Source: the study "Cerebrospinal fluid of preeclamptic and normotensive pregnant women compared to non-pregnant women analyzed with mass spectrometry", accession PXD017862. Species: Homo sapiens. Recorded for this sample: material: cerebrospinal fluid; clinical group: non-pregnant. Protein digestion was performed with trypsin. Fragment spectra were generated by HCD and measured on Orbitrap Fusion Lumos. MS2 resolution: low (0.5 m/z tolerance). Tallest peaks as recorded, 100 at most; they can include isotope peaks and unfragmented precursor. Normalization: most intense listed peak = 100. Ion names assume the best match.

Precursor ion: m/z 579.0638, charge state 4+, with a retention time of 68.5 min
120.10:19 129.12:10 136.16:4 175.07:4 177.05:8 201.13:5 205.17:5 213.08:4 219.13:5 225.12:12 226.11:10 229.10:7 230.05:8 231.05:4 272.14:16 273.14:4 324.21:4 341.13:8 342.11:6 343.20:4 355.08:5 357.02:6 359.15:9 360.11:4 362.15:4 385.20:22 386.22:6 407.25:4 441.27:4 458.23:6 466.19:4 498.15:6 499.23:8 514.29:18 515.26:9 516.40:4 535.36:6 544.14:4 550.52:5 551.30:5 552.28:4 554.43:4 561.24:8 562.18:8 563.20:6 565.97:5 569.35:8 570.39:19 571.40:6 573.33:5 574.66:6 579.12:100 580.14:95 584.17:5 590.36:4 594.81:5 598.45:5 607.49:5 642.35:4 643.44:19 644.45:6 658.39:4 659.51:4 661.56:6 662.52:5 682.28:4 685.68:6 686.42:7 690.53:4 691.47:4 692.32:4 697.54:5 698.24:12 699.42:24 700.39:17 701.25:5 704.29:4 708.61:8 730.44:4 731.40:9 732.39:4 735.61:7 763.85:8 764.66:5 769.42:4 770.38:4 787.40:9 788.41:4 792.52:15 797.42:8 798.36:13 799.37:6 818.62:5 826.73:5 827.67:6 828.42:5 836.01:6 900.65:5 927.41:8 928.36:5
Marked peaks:
ion	m/z
y(1) +R	175.07
y(2) +P	272.14
y(3) +L	385.20
y(4) +E	514.29
y(6) +SQ(deam)	730.44
y(7) +G	787.40
y(12)++	735.61
b(2) +GF	205.17
b(7)	731.40
b(10)++ +LVR	550.52
b(13)++ +WLQ	763.85
b(15)++ +GS	836.01
b(16)++ +Q(deam)	900.65
y(7)-H2O	769.42
y(7)-NH3	770.38
b(5)-H2O	499.23
a(2)	177.05
y(5) or b(11)++	643.44
F immonium	120.10
y(3) 13C	386.22
b(7) 13C	732.39
y(7) 13C	788.41
Candidates:
* GFSPKDVLVRWLQGSQ(deam)ELPR (probable)
Modifications: deamidation on Q16 | Molecular formula: C105H165N29O30 | Share of listed intensity explained: 22% | Neutral mass: 2312.226 Da | Order not fixed by the main ion series: G1-F2, S3-V7, V9-R10, W11-Q13